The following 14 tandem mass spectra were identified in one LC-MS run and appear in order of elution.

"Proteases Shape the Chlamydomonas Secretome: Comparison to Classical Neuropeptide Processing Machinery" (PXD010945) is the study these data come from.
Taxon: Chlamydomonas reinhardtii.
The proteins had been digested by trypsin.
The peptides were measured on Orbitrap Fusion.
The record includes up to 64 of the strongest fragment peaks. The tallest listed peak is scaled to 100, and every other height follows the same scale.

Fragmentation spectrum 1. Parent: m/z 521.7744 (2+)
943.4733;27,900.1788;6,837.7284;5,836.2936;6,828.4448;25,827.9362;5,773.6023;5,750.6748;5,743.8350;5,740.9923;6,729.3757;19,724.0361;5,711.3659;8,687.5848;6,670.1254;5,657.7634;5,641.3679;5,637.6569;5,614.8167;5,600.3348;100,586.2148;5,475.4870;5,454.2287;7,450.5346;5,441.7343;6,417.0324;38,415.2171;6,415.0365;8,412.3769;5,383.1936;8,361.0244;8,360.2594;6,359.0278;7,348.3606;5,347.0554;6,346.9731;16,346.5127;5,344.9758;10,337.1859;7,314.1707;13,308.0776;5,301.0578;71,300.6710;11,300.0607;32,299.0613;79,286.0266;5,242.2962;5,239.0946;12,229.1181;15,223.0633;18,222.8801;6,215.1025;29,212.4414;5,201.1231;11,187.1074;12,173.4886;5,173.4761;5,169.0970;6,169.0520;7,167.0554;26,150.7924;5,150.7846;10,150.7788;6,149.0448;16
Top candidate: VDVEPGVEAK
Confidence: probable
Other possibilities: none
Identified fragments:
mz,ion
187.1074,a2
201.1231,y2-NH3
215.1025,b2
300.6710,y6++
314.1707,b3
383.1936,internal VEPG
454.2287,internal PGVEA
600.3348,y6
711.3659,y7-H2O
729.3757,y7
828.4448,y8
943.4733,y9

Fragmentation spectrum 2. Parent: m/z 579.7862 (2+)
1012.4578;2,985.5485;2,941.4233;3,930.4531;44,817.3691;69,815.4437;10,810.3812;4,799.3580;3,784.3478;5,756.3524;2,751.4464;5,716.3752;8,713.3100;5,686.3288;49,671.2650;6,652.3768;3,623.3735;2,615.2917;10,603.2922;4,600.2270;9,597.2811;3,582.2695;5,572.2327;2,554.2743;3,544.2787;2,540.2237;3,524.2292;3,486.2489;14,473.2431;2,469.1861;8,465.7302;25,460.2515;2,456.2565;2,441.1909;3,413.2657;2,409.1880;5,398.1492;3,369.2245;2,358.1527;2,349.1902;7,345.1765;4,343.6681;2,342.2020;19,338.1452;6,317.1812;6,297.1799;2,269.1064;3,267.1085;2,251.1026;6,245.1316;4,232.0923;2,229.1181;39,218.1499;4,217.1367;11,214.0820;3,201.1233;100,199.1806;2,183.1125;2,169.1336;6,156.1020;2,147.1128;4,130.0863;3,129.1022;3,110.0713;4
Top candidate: DIIMAEHMAK
Confidence: secure
Other possibilities: none
Identified fragments:
mz,ion
110.0713,immonium H
129.1022,y1-H2O
130.0863,y1-NH3
147.1128,y1
201.1233,a2
217.1367,internal IM-CO
218.1499,y2
229.1181,b2
245.1316,internal IM
267.1085,internal EH
269.1064,internal HM
338.1452,internal AEH
342.2020,b3
343.6681,y6++
349.1902,y3
398.1492,internal EHM
409.1880,y7++
465.7302,y8++
469.1861,internal MAEH
473.2431,b4
486.2489,y4
544.2787,b5
597.2811,y5-H2O
615.2917,y5
686.3288,y6
799.3580,y7-H2O
810.3812,b7
817.3691,y7
930.4531,y8
941.4233,b8
1012.4578,b9

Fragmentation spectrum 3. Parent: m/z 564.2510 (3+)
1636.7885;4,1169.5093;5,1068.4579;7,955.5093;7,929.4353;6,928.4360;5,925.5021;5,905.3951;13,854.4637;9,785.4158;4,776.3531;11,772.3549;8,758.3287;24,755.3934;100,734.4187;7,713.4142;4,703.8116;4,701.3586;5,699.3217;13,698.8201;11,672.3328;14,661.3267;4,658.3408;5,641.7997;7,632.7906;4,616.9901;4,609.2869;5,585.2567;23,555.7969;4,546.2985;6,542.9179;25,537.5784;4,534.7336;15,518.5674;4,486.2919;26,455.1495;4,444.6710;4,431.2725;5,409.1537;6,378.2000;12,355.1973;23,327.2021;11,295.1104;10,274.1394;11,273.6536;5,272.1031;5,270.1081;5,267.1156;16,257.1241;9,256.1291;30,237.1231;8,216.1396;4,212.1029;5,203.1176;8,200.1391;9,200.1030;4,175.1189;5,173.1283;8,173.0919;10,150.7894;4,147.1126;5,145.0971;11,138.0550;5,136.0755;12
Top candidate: M[Oxidation]FNITYEDDDRQK
Confidence: secure
Other possibilities: none
Identified fragments:
mz,ion
136.0755,immonium Y
147.1126,y1
216.1396,y3++
267.1156,a2
273.6536,y4++
295.1104,b2
378.2000,internal ITY
409.1537,b3
431.2725,y3
534.7336,y8++
542.9179,precursor-CH4SO+++
546.2985,y4
585.2567,y9++
632.7906,y10-H2O++
641.7997,y10++
661.3267,y5
698.8201,y11++
699.3217,y11++ isotope
772.3549,y12++
776.3531,y6
905.3951,y7
1068.4579,y8
1169.5093,y9

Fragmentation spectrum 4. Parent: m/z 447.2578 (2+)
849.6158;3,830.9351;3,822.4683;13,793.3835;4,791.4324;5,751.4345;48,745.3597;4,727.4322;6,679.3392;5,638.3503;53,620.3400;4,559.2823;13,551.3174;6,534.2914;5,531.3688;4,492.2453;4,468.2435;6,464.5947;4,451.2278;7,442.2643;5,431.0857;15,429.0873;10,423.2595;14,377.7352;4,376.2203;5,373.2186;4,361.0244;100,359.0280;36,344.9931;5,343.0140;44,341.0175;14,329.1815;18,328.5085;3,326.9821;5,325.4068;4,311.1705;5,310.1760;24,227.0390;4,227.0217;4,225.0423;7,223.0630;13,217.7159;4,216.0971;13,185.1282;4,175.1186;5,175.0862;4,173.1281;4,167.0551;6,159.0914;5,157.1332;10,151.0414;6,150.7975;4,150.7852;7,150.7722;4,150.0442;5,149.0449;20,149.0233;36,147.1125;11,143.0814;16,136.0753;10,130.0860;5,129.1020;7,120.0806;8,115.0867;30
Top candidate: AALSQLYK
Confidence: secure
Other possibilities: none
Identified fragments:
mz,ion
115.0867,a2
129.1020,y1-H2O
130.0860,y1-NH3
136.0753,immonium Y
143.0814,b2
147.1125,y1
310.1760,y2
311.1705,internal LSQ-H2O
329.1815,internal LSQ
376.2203,y6++
423.2595,y3
442.2643,internal LSQL
492.2453,internal SQLY
534.2914,y4-NH3
551.3174,y4
620.3400,y5-H2O
638.3503,y5
751.4345,y6
822.4683,y7

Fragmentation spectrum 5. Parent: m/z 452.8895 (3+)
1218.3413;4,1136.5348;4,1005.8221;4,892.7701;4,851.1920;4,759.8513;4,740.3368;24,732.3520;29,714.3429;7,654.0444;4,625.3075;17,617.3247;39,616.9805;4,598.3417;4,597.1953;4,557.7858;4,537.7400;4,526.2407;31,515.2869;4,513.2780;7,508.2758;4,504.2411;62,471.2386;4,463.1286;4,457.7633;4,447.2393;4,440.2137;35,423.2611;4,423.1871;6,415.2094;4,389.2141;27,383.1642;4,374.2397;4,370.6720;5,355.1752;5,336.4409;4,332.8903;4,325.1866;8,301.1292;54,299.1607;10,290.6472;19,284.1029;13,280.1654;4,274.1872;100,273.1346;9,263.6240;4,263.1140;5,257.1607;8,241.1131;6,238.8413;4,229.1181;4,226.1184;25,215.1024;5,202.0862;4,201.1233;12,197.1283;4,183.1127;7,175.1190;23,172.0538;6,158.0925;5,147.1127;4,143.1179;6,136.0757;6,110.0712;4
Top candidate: YHPQVDLDDVR
Confidence: secure
Other possibilities: none
Identified fragments:
mz,ion
110.0712,immonium H
136.0757,immonium Y
158.0925,y1-NH3
175.1190,y1
201.1233,internal DL-CO
215.1024,internal VD
226.1184,internal PQ
229.1181,internal DL
257.1607,y2-NH3
263.6240,b4++
273.1346,a2
274.1872,y2
301.1292,b2
325.1866,internal PQV
370.6720,b6++
389.2141,y3
440.2137,internal PQVD
471.2386,y8-H2O++
504.2411,y4
526.2407,b4
617.3247,y5
625.3075,b5
714.3429,y6-H2O
732.3520,y6
740.3368,b6

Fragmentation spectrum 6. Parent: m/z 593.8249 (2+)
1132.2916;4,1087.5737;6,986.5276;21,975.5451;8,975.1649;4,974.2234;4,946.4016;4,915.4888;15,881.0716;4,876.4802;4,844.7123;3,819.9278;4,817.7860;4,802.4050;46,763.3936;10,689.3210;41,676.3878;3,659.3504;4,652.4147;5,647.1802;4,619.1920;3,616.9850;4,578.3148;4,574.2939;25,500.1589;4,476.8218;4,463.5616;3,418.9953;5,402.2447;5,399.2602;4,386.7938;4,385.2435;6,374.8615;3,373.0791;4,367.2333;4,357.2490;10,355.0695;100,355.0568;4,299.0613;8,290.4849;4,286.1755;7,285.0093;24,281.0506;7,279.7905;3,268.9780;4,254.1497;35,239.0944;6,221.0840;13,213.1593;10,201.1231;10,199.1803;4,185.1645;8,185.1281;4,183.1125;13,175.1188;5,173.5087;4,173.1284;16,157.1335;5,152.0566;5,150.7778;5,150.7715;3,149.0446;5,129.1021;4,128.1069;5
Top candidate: VTALLDGDNIR
Confidence: secure
Other possibilities: none
Identified fragments:
mz,ion
157.1335,internal AL-CO
173.1284,a2
175.1188,y1
183.1125,b2-H2O
185.1281,internal AL
201.1231,b2
254.1497,b3-H2O
286.1755,internal TAL
357.2490,a4
367.2333,b4-H2O
385.2435,b4
399.2602,internal TALL
402.2447,y3
574.2939,y5
689.3210,y6
802.4050,y7
915.4888,y8
986.5276,y9
1087.5737,y10

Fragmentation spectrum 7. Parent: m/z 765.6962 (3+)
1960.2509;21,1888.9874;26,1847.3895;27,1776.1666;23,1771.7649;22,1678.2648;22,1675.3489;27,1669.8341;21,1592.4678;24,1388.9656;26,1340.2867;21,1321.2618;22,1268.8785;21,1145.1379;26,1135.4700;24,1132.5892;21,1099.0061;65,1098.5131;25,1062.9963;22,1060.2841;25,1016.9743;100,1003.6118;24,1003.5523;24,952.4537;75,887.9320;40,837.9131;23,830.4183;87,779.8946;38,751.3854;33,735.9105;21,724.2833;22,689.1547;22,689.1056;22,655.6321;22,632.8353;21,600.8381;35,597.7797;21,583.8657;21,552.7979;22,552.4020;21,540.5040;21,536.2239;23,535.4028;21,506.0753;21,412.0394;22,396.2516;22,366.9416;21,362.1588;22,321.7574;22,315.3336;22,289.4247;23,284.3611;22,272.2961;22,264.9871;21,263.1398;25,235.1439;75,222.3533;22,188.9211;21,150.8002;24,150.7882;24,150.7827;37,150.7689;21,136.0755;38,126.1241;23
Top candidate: VYEEDTGGEDTQVRDEILAR
Confidence: probable
Other possibilities: none
Identified fragments:
mz,ion
136.0755,immonium Y
235.1439,a2
263.1398,b2
600.8381,y10++
751.3854,y13++
779.8946,y14++
830.4183,y15++
887.9320,y16++
952.4537,y17++
1016.9743,y18++
1098.5131,y19++

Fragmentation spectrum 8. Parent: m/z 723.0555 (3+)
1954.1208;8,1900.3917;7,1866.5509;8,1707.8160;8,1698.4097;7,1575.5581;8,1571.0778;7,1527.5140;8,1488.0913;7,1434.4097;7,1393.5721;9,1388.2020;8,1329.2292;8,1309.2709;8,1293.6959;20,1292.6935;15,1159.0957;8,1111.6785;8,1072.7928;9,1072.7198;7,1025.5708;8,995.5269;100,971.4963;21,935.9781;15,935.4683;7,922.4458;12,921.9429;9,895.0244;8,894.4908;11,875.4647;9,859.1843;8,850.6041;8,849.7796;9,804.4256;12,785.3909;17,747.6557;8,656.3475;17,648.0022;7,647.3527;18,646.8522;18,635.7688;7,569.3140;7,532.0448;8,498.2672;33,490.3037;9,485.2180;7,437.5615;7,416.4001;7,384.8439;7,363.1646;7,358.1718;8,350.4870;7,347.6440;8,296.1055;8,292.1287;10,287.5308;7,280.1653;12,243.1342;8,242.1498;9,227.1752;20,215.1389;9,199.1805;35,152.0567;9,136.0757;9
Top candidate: LLAGYASQAPTVPLESGHVTR
Confidence: probable
Other possibilities: none
Identified fragments:
mz,ion
136.0757,immonium Y
199.1805,a2
227.1752,b2
242.1498,internal LAG
292.1287,internal AGY
358.1718,internal ASQA
363.1646,internal AGYA
498.2672,y9++
569.3140,y5
646.8522,y12++
647.3527,y12++ isotope
656.3475,y6
785.3909,y7
804.4256,b8
875.4647,b9
935.4683,y18++
935.9781,y18++ isotope
995.5269,y9
1292.6935,y12
1293.6959,y12 isotope

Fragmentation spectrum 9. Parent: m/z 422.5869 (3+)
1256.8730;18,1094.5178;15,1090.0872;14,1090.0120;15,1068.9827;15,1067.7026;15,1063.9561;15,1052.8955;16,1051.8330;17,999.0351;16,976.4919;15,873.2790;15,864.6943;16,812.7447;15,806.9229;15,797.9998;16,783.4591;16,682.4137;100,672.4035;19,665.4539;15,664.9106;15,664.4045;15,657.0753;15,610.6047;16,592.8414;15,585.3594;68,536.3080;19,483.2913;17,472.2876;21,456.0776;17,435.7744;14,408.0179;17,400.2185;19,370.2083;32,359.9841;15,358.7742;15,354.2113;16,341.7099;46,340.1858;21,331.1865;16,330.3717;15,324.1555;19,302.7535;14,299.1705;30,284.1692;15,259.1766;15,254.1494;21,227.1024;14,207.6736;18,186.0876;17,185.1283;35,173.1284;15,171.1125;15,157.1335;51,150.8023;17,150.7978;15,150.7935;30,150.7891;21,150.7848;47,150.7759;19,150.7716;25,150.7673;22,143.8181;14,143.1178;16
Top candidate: ALGQLTPPEIVK
Confidence: probable
Other possibilities: none
Identified fragments:
mz,ion
157.1335,a2
185.1283,b2
299.1705,internal LGQ
324.1555,internal PPE
340.1858,internal PEI
341.7099,y6++
370.2083,b4
400.2185,internal GQLT
483.2913,b5
536.3080,internal PPEIV
585.3594,y5
664.4045,y6-H2O
682.4137,y6
783.4591,y7

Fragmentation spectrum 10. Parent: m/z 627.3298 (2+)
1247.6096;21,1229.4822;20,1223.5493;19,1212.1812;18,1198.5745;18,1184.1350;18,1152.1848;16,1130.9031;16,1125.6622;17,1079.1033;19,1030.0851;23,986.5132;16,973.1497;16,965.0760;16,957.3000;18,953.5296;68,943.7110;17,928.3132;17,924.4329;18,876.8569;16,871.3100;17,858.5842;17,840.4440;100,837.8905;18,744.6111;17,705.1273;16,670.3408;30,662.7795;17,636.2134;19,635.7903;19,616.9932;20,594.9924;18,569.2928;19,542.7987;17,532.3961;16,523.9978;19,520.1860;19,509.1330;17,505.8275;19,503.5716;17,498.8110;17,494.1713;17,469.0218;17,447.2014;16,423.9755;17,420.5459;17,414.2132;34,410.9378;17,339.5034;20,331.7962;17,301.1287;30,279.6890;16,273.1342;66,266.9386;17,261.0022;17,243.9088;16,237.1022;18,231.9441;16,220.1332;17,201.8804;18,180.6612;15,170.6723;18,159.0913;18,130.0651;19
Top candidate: NWLGLTYTTGK
Confidence: probable
Other possibilities: none
Identified fragments:
mz,ion
159.0913,immonium W
273.1342,a2
301.1287,b2
414.2132,b3
569.2928,y5
670.3408,y6
840.4440,y8
953.5296,y9

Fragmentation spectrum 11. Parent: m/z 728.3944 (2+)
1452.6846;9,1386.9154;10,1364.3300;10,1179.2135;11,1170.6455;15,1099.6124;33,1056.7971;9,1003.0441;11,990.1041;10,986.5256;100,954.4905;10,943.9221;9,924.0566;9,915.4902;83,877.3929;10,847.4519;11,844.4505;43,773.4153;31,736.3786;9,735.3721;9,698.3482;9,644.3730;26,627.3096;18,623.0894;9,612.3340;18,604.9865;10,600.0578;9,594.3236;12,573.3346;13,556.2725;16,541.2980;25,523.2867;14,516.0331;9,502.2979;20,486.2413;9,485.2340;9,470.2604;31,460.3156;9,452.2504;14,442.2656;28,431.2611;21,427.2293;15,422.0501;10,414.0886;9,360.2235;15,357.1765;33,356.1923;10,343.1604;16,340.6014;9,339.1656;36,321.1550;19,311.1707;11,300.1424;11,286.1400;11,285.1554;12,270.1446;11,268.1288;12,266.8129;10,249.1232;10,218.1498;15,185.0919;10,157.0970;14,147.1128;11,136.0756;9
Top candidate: SPTALAAAEAAAAAAAK
Confidence: secure
Other possibilities: none
Identified fragments:
mz,ion
147.1128,y1
157.0970,a2
185.0919,b2
218.1498,y2
268.1288,b3-H2O
270.1446,internal PTA
285.1554,internal AAAA
286.1400,b3
339.1656,b4-H2O
343.1604,internal AAAE
357.1765,b4
360.2235,y4
431.2611,y5
442.2656,a5
452.2504,b5-H2O
470.2604,b5
502.2979,y6
523.2867,b6-H2O
541.2980,b6
573.3346,y7
594.3236,b7-H2O
612.3340,b7
644.3730,y8
773.4153,y9
844.4505,y10
915.4902,y11
954.4905,b11
986.5256,y12
1099.6124,y13
1170.6455,y14

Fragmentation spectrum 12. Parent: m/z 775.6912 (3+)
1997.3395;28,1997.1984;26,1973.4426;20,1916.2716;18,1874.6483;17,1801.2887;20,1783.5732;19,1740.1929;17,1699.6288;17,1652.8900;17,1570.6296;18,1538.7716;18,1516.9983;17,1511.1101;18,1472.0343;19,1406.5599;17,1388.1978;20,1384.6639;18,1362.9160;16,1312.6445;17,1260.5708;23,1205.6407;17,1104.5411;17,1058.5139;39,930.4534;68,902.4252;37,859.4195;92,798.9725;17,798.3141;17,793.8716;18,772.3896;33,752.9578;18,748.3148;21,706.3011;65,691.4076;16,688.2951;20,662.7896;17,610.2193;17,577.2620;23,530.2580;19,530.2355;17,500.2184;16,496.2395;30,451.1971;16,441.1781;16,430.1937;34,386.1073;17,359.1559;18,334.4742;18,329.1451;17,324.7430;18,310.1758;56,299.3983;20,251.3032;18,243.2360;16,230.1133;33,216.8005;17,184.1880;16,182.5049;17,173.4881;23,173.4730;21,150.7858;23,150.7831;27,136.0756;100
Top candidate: TQEAFEPVYSDGAASYIADYK
Confidence: secure
Other possibilities: none
Identified fragments:
mz,ion
136.0756,immonium Y
230.1133,b2
310.1758,y2
329.1451,internal QEA
359.1559,b3
430.1937,b4
496.2395,y4
577.2620,b5
688.2951,b6-H2O
706.3011,b6
772.3896,y6
859.4195,y7
902.4252,b8
930.4534,y8
1058.5139,y10
1260.5708,y12

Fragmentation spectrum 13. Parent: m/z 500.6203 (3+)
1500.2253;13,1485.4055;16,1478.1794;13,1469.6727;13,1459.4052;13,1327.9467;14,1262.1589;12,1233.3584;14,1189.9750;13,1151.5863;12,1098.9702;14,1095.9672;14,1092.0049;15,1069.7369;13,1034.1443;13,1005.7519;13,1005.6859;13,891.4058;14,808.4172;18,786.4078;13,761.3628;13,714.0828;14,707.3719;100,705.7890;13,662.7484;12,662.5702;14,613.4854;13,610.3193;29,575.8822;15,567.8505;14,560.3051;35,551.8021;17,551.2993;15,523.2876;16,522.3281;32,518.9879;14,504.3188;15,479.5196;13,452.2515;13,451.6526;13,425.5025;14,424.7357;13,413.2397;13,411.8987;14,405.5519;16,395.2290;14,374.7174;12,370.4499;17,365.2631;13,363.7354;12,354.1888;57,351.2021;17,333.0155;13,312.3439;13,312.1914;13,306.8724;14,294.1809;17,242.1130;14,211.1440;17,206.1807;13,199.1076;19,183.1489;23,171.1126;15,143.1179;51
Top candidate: AVPLPTLTPSATFGK
Confidence: secure
Other possibilities: none
Identified fragments:
mz,ion
143.1179,a2
171.1126,b2
294.1809,internal LPT-H2O
312.1914,internal LPT
351.2021,y3
354.1888,y7++
413.2397,internal PTLT
452.2515,y4
522.3281,internal PLPTL
523.2876,y5
551.2993,y11-H2O++
551.8021,y11-H2O++ isotope
560.3051,y11++
610.3193,y6
707.3719,y7
808.4172,y8

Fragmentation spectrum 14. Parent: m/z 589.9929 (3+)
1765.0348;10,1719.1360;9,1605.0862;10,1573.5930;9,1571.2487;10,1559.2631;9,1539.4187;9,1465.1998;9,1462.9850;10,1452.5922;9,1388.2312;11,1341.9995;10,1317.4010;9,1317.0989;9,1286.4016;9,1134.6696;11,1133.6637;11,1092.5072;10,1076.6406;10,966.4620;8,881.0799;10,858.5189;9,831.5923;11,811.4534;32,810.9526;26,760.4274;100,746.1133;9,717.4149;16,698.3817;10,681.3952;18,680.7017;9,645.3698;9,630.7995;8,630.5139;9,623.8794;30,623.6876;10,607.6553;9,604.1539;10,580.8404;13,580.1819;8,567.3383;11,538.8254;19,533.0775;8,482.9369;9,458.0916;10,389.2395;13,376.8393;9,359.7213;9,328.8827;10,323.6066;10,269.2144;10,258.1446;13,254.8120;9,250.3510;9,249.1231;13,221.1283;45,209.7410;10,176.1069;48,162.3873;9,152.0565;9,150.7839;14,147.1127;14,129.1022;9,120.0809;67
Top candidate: FTSADLGPHLQVLLEK
Confidence: secure
Other possibilities: none
Identified fragments:
mz,ion
120.0809,immonium F
129.1022,y1-H2O
147.1127,y1
221.1283,a2
249.1231,b2
258.1446,y2-H2O
389.2395,y3
538.8254,y9++
567.3383,y10++
623.8794,y11++
681.3952,y12++
760.4274,y14++
810.9526,y15++
811.4534,y15++ isotope
1076.6406,y9
1133.6637,y10
1134.6696,y10 isotope